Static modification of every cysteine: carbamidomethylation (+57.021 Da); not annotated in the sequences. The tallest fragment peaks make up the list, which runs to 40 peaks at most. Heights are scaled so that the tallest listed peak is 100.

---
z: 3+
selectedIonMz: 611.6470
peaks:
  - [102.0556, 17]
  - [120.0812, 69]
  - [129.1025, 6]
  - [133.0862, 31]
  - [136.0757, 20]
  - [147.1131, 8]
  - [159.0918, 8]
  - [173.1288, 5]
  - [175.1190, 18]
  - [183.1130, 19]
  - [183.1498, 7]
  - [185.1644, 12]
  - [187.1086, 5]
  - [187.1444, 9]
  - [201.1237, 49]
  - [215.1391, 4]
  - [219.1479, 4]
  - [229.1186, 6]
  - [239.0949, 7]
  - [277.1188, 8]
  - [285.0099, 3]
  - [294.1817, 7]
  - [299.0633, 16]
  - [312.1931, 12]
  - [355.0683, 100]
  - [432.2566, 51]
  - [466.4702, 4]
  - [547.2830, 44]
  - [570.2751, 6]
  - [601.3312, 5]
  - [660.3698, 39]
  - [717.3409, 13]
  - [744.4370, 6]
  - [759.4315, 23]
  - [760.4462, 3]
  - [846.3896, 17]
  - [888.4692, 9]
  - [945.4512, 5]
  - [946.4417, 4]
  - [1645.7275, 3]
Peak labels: 175.1190 [y(1)], 432.2566 [y(4)], 547.2830 [y(5)], 660.3698 [y(6)], 759.4315 [y(7)], 888.4692 [y(8)], 229.1186 [b(2)], 945.4512 [b(8)], 102.0556 [a(1)], 201.1237 [a(2)], 187.1444 [int(LT-CO)], 215.1391 [int(LT)], 277.1188 [int(EF)], 294.1817 [int(PLT-H2O)], 312.1931 [int(PLT)], 570.2751 [int(PLTEE)], 717.3409 [int(PLTEEF)], 120.0812 [Imm-F]
First choice: EVPLTEEFEVIDTGVR (90%)
Elemental formula: C81H129N19O29
Precursor error: -0.6 ppm
Matched intensity: 57%
Organism: Trypanosoma brucei
Measured neutral mass: 1831.919 Da

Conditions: The sample material stems from Trypanosoma brucei. The peptides come from proteins digested with trypsin. What were the spectra measured on? Q Exactive. Peaks come from MaxQuant's processed lists, in which most multiply charged fragments are given as 1+.